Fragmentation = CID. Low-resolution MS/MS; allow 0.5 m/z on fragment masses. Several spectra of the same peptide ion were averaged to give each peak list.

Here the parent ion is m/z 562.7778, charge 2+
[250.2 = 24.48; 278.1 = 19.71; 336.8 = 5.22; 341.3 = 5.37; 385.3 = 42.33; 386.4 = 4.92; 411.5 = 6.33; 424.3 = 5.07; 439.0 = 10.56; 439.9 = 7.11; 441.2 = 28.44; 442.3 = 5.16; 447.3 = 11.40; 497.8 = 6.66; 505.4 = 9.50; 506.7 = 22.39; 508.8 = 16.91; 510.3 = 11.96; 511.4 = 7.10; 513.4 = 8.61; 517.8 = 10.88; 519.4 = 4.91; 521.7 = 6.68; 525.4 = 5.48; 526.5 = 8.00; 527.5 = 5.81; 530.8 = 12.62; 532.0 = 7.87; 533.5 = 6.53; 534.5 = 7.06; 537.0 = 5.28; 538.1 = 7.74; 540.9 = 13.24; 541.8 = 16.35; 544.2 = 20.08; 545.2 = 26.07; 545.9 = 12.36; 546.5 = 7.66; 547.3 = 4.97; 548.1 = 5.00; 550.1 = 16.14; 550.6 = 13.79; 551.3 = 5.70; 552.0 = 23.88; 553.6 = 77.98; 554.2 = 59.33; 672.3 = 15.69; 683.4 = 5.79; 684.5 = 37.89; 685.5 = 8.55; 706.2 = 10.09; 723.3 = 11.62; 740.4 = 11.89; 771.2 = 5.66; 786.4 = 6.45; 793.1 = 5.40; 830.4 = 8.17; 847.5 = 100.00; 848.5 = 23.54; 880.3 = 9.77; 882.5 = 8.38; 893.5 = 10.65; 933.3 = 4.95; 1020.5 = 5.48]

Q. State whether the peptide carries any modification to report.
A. No, there is none to report.

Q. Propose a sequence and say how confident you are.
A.
- NYYNGQPLR | 0.99

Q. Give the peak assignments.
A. 847.5 = y7, 553.6 = p-H2O²⁺, 385.3 = y3, 684.5 = y6, 441.2 = b3, 250.2 = a2, 848.5 = y7+i, 278.1 = b2, 740.4 = b6, 723.3 = b6-NH3, 513.4 = y4, 685.5 = y6+i, 442.3 = b3+i, 386.4 = y3+i